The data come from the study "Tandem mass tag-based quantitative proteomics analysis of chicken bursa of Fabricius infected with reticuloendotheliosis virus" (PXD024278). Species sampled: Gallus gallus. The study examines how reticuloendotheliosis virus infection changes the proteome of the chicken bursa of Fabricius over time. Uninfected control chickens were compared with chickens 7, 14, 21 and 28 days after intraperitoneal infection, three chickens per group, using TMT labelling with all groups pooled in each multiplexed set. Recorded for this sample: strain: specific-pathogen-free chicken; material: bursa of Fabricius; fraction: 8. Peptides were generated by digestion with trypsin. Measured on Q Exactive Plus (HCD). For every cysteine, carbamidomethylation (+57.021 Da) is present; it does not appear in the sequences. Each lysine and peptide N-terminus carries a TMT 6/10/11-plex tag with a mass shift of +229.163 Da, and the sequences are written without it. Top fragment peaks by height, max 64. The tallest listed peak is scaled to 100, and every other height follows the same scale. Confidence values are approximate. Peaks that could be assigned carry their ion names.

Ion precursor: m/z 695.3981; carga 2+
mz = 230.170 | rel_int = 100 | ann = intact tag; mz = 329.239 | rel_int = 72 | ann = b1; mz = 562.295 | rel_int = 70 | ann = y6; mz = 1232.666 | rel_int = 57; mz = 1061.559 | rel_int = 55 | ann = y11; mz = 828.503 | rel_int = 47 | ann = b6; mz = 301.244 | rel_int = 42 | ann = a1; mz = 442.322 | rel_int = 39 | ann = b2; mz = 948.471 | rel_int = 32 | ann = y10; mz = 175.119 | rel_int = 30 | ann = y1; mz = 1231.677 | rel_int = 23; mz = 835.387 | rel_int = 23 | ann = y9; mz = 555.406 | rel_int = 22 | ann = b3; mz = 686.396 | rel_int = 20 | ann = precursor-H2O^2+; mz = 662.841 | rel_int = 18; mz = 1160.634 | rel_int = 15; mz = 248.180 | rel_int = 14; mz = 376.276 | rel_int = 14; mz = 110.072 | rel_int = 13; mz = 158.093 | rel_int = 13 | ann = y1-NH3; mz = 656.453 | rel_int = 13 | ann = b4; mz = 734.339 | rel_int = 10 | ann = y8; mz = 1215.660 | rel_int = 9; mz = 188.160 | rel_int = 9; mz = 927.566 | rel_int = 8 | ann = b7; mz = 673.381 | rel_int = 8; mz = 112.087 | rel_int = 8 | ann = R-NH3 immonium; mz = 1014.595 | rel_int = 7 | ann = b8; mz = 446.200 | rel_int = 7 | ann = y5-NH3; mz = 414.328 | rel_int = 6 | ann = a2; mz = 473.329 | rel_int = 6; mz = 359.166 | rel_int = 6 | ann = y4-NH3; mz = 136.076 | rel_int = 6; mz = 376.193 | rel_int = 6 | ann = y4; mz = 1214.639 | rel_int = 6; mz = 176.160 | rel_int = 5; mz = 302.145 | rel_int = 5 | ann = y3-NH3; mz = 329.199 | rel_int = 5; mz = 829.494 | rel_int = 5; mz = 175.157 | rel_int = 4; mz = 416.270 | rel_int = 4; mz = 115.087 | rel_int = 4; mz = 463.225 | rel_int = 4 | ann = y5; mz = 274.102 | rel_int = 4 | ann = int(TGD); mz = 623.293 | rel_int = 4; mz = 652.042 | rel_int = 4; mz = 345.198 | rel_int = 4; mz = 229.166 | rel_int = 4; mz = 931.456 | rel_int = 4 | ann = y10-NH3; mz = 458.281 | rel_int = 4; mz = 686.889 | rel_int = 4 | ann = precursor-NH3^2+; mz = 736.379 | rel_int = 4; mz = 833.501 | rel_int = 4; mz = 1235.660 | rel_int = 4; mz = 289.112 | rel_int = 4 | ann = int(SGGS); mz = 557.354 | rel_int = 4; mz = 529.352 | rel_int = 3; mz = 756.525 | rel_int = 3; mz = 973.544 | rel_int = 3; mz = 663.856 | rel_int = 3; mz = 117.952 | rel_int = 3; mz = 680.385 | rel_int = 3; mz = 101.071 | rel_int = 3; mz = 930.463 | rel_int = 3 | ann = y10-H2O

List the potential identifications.
VILTGDVSGGSR
Match confidence: 99%
Alternatives: -

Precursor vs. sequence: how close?
The error is -0.7 ppm, given a calculated m/z of 695.3986.